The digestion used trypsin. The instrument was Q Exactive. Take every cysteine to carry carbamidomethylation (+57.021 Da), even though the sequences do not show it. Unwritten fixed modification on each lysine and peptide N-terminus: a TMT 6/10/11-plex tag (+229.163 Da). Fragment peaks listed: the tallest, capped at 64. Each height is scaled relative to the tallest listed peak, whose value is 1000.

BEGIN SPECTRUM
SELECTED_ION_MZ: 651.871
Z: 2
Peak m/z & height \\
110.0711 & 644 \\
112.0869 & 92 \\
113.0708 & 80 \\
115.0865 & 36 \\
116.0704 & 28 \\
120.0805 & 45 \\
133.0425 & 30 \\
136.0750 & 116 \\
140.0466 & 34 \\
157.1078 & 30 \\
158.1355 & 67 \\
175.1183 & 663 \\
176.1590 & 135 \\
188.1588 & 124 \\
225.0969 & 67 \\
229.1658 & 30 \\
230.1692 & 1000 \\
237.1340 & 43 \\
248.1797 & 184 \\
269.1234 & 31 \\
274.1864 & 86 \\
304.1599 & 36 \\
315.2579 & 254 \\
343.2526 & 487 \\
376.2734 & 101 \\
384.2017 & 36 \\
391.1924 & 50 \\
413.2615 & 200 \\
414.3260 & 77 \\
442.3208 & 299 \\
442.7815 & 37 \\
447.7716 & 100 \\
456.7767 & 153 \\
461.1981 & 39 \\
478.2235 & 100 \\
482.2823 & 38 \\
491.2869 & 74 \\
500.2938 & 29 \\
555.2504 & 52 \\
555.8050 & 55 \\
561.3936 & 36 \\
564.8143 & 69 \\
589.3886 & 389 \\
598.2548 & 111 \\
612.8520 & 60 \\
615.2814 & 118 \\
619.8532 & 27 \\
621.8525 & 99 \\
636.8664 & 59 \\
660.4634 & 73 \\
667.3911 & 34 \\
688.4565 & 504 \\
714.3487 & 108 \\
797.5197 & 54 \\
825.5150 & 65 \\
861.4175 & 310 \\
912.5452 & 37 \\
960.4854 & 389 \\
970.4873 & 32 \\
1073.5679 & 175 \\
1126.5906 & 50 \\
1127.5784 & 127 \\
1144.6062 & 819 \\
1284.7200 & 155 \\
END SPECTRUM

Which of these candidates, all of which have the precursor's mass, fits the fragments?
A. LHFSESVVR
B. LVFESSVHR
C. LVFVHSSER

C: LVFVHSSER.

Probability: 99%
Assigned peaks: {"imm. H": 110.07, "imm. R-NH3": 112.09, "imm. F": 120.08, "y_1-H2O": 157.11, "y_1": 175.12, "internal-HS": 225.10, "cleaved tag": 230.17, "internal-VH": 237.13, "y_2": 304.16, "a_1": 315.26, "b_1": 343.25, "internal-FVH": 384.20, "y_3": 391.19, "b_5++": 413.26, "a_2": 414.33, "b_2": 442.32, "b_6-H2O++": 447.77, "b_6++": 456.78, "y_4-NH3": 461.20, "y_4": 478.22, "b_7-H2O++": 491.29, "b_7++": 500.29, "b_8-H2O++": 555.81, "a_3": 561.39, "b_8++": 564.81, "b_3": 589.39, "y_5-NH3": 598.25, "y_5": 615.28, "a_4": 660.46, "b_4": 688.46, "y_6": 714.35, "a_5": 797.52, "b_5": 825.52, "y_7": 861.42, "b_6": 912.55, "y_8": 960.49}